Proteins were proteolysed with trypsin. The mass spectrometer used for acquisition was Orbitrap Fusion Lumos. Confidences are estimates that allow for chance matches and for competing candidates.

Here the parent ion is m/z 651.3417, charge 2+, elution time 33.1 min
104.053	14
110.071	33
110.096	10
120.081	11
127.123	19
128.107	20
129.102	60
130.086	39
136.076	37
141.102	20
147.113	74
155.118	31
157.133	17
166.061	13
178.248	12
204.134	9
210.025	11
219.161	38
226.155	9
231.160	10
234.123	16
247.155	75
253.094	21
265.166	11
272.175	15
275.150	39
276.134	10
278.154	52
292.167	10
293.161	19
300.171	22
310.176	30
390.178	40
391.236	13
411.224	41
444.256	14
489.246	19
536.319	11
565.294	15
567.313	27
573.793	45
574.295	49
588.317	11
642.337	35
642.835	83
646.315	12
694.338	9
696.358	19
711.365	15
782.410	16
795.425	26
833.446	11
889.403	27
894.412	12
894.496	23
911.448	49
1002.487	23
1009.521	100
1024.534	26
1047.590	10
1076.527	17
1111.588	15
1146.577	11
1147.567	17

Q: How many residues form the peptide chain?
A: It has 11 residues.

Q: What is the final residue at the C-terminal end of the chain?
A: K = lysine.

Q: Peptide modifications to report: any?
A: Yes, the following: an acetaldehyde adduct on the N-terminus.

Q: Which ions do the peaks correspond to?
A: {"104.053": "imm. M", "127.123": "a1", "129.102": "y1-H2O", "130.086": "y1-NH3", "147.113": "y1", "155.118": "b1", "226.155": "b2", "278.154": "y2", "391.236": "y3", "565.294": "b5-NH3", "574.295": "y10(2+)", "642.337": "parent-H2O(2+)", "642.835": "parent-NH3(2+)", "694.338": "b6-NH3", "711.365": "b6", "782.410": "b7", "833.446": "y7", "894.412": "b8-NH3", "911.448": "b8", "1024.534": "b9", "1076.527": "y9", "1147.567": "y10"}

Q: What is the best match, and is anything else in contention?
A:
#1 (+26.02)-KANELEAEIMK (probable, 85%)

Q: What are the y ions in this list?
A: y1, y2, y3, y7, y9 and y10.